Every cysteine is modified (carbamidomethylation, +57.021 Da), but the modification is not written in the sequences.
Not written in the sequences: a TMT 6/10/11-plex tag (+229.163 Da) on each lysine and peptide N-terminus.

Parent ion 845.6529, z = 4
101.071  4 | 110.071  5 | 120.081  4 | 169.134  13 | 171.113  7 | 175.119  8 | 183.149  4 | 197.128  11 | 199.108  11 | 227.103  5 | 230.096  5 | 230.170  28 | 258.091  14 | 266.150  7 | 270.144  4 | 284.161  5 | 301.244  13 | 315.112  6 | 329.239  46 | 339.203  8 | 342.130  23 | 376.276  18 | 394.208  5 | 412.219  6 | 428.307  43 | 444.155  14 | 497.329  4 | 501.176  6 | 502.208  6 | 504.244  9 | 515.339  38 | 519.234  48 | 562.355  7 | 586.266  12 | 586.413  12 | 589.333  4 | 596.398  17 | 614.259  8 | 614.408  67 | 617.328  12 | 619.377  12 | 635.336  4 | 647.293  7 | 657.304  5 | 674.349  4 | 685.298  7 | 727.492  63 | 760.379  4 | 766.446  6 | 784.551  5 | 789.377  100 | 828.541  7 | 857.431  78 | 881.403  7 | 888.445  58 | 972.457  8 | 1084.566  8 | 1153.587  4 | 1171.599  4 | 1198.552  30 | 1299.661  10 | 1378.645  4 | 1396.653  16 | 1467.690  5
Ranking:
1. GCGLGDVPVSQPCGEGIAPTPEDPLQPSCR (prob. 99%)
Elemental formula: C138[13C]4H228N39[15N]O49S3
Monoisotopic mass: 3378.5846 Da
Mass error: -0.6 ppm
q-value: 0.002
Source protein: Protein AHNAK2 (AHNAK2, Q8IVF2)
Observed mass: 3378.582 Da
Order not fixed by the main ion series: G1-G3, P8-V9, P12-I17, P19-T20, P21-E22, P27-C29
Peak labels: 101.071 imm Q, 169.134 VP-CO internal, 171.113 GL internal, 175.119 y1+, 197.128 VP internal, 199.108 PT internal, 227.103 PE internal, 230.096 PC-CO internal, 230.170 tag ion, 258.091 PC internal, 266.150 PVS-H2O internal, 270.144 APT internal, 284.161 PVS internal, 315.112 PCG internal, 339.203 PLQ internal, 342.130 PED internal, 412.219 PVSQ internal, 444.155 PCGE internal, 501.176 PCGEG internal, 502.208 y4-NH3+, 504.244 b3+, 519.234 y4+, 589.333 a4+, 614.259 PCGEGI internal, 617.328 b4+, 647.293 y5+, 674.349 b5+, 760.379 y6+, 789.377 b6+, 857.431 y7+, 888.445 b7+, 972.457 y8+, 1084.566 b9+, 1153.587 b10-H2O+, 1171.599 b10+, 1198.552 y10+, 1299.661 b11+, 1378.645 y12-H2O+, 1396.653 y12+, 1467.690 y13+

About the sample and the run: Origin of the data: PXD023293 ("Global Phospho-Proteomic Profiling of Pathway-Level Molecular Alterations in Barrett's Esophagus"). The sample originates from Homo sapiens. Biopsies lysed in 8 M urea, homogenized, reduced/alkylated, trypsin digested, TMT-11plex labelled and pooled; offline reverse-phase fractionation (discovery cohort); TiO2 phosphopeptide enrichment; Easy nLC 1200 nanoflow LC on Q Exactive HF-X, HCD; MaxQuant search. Sample details: material: esophageal biopsy; multiplexed: Barrett's esophagus, paired adjacent normal and non-Barrett's control biopsies. Digestion: trypsin. The spectra were recorded on Q Exactive HF-X. Processing: isotope clusters collapsed and converted to charge 1; other peaks left as measured.